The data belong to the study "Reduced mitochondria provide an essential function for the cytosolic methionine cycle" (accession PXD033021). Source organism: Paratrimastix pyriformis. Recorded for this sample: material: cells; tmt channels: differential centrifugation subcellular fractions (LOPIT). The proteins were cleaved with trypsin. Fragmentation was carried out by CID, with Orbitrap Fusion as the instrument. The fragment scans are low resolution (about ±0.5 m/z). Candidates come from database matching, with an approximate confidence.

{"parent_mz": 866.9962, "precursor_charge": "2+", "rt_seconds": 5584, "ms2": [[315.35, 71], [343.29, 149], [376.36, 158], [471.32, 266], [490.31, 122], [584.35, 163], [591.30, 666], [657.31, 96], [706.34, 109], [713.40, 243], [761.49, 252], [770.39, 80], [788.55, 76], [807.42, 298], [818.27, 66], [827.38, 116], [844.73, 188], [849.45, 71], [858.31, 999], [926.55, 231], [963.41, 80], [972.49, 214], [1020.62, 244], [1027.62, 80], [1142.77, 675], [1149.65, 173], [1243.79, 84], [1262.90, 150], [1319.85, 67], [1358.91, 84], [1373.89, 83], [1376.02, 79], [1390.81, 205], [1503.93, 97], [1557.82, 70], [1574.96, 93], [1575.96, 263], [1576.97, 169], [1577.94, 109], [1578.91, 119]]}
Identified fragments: 376.36 y1 +K[TMT6plex], 490.31 y2 +N, 591.30 y3 +T, 706.34 y4 +D, 807.42 y5 +T, 1020.62 y7 +NV, 1149.65 y8 +E, 1262.90 y9 +I, 1390.81 y10 +Q, 343.29 b1 +[TMT6plex]-L, 471.32 b2 +Q, 584.35 b3 +I, 713.40 b4 +E, 827.38 b5 +N, 926.55 b6 +V, 1027.62 b7 +T, 1142.77 b8 +D, 1243.79 b9 +T, 315.35 a1, 858.31 prec-H2O^2
Possible identities: {"[TMT6plex]-LQIENVTDTNK[TMT6plex]": "confident, 99%"}
Modified residues: a TMT 6/10/11-plex tag on the N-terminus and a TMT 6/10/11-plex tag on K11
Formula: C69[13C]8H131N17[15N]2O25
Monoisotopic mass: 1731.9773 Da
Explained intensity: 69%
Bond coverage: 10 of 10
Residues the ladder does not order: none